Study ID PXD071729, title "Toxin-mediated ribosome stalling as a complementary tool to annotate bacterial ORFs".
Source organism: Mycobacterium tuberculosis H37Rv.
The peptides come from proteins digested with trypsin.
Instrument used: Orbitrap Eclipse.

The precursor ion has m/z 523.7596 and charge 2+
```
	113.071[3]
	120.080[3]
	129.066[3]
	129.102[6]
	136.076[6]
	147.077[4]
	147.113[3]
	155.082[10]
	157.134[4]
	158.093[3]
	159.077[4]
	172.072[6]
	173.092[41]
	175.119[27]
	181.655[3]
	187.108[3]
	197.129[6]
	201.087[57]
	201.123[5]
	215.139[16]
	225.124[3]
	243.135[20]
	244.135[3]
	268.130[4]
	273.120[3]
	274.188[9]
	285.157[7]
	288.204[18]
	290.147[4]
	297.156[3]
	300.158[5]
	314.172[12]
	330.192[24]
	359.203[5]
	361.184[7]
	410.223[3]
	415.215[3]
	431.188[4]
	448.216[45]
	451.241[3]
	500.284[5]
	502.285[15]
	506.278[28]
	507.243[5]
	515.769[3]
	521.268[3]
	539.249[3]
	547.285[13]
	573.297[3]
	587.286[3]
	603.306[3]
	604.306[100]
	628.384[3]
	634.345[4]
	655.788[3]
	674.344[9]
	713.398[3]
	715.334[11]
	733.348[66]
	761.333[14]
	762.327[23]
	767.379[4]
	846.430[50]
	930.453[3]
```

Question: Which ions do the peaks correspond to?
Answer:
158.093 y_1-NH3+
159.077 int. SA
173.092 a_2+
175.119 y_1+
187.108 int. VS
201.087 b_2+
215.139 int. EL-CO
225.124 int. EL-H2O
243.135 int. EL
244.135 int. EL 13C
273.120 y_2-NH3+
290.147 y_2+
300.158 int. LEG
314.172 b_3+
361.184 y_3+
431.188 y_4-NH3+
448.216 y_4+
547.285 y_5+
604.306 y_6+
715.334 y_7-H2O+
733.348 y_7+
846.430 y_8+

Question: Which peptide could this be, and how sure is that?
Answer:
* AELEGVSADR 99%

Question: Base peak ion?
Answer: m/z 604.306 is identified as y_6+, representing the last 6 residues (GVSADR), charge 1+.

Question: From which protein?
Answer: Exopolyphosphatase 1 (ppx1, P9WHV5), residues 256 to 265.

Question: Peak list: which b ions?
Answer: b2 and b3.

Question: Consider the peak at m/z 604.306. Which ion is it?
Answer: m/z 604.306 is assigned as y_6+, that is, the last 6 residues (GVSADR), charge 1+.